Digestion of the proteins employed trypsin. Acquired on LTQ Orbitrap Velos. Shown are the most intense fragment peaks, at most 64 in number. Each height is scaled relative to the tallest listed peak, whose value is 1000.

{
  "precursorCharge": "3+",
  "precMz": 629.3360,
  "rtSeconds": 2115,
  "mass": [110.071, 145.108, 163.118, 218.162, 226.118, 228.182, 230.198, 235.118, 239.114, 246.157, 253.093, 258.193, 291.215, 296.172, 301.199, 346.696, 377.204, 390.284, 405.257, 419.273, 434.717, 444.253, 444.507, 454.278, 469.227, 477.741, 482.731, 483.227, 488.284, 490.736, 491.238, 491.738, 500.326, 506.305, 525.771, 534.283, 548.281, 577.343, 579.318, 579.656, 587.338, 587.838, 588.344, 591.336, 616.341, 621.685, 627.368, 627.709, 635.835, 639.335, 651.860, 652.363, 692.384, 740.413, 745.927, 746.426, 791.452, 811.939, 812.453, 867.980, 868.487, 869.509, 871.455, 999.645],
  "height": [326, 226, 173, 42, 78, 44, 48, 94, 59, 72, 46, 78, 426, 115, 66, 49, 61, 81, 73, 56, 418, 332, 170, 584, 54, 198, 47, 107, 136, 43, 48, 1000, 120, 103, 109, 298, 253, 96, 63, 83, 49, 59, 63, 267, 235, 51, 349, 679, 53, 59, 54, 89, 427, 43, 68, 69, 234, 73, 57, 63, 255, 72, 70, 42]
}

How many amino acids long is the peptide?
Residues: 13.

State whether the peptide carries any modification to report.
Yes. To be listed: an iTRAQ 4-plex tag on the N-terminus and an iTRAQ 4-plex tag on K13.

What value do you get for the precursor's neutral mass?
1884.986 Da, obtained as 3 × (m/z − 1.00728).

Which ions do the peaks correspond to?
110.071: immonium H, 145.108: cleaved tag, 218.162: a(1), 239.114: TH internal, 246.157: b(1), 253.093: HD internal, 291.215: y(1), 296.172: y(3)^2, 346.696: y(4)^2, 377.204: b(5)^2, 434.717: b(6)^2, 454.278: y(2), 482.731: b(7)-18^2, 483.227: b(7)-17^2, 488.284: b(3), 491.738: b(7)^2, 548.281: b(8)^2, 588.344: a(4), 591.336: y(3), 616.341: b(4), 635.835: y(9)^2, 639.335: b(10)-18^2, 692.384: y(4), 791.452: y(5)

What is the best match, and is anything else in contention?
(+144.10)-TLEQHDNIVTHYK(+144.10), 0.99

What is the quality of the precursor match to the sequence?
Computed m/z 629.3385, giving -4.0 ppm error.

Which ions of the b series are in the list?
b1, b3, b4, b5, b6, b7 and b8.